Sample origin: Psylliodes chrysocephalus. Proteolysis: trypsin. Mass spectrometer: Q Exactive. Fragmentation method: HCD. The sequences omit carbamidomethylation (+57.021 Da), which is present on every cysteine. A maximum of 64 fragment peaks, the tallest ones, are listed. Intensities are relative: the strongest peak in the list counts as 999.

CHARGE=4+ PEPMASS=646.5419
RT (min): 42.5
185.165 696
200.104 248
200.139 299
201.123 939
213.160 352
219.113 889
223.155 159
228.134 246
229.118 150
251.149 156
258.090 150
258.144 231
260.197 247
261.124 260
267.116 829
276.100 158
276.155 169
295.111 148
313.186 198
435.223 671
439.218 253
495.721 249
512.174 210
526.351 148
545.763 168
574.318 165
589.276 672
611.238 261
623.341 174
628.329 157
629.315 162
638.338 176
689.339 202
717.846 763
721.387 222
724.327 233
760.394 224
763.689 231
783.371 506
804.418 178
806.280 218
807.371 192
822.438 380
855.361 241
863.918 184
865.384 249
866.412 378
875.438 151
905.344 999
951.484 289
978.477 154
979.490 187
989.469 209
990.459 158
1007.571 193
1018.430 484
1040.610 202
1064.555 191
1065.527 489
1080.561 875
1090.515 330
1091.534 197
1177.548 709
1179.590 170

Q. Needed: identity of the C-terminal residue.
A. K, lysine.

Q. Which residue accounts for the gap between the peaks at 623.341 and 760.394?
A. That is a gap of 137.053, so it matches histidine (H) (residue mass 137.059).

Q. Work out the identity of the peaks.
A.
y2 +EK 276.155
y3 +Y 439.218
y5 +AL 623.341
y6 +H 760.394
y7 +D 875.438
y8 +N 989.469
y9 +T 1090.515
y9^2 545.763
y10 +S 1177.548
y10^2 589.276
y12^2 +SI 689.339
y13^2 +G 717.846
y14^2 +M 783.371
y18^2 990.459
y21^3 +N(deam)GH 763.689
y22^3 +M 807.371
b2 +YM 295.111
b7 806.280
b8 +V 905.344
b9 +I 1018.430
y2-H2O 258.144
a2 267.116
int. MGS-H2O 258.090
int. MGS 276.100

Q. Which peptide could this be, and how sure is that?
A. YMN(deam)GHSDVIMGSISTNDHALYEK
How sure: good, 90%

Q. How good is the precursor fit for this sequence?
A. The m/z calculates to 646.5427, so the error is -1.3 ppm.